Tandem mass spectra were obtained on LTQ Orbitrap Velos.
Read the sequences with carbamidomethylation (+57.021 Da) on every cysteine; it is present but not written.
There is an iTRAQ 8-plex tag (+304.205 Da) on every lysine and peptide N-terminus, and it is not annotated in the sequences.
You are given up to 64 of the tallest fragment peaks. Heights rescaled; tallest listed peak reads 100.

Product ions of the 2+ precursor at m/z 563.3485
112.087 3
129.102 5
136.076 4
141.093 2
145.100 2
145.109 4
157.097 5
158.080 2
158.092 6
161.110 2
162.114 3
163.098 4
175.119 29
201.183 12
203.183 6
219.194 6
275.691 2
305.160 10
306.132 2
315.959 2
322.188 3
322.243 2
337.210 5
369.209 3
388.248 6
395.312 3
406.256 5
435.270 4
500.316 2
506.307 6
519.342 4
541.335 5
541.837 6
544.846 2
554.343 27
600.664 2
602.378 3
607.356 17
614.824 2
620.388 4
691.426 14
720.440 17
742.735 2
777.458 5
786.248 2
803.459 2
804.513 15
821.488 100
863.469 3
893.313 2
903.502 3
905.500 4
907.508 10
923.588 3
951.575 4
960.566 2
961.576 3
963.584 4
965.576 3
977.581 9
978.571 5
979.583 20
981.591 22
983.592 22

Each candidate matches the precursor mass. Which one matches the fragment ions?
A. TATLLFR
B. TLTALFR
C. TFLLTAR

Choose B, TLTALFR. b and y ions matched to peaks: 8 for A, 12 for B and 4 for C.

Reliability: 99%
Annotated peaks: immonium R-NH3 (112.087); y(1)-NH3 (158.092); y(1) (175.119); y(2)-NH3 (305.160); y(2) (322.188); b(1) (406.256); y(3) (435.270); y(4) (506.307); b(2) (519.342); precursor-H2O(2+) (554.343); b(3)-H2O (602.378); y(5) (607.356); b(3) (620.388); b(4) (691.426); y(6) (720.440); b(5) (804.513); a(6) (923.588); b(6) (951.575)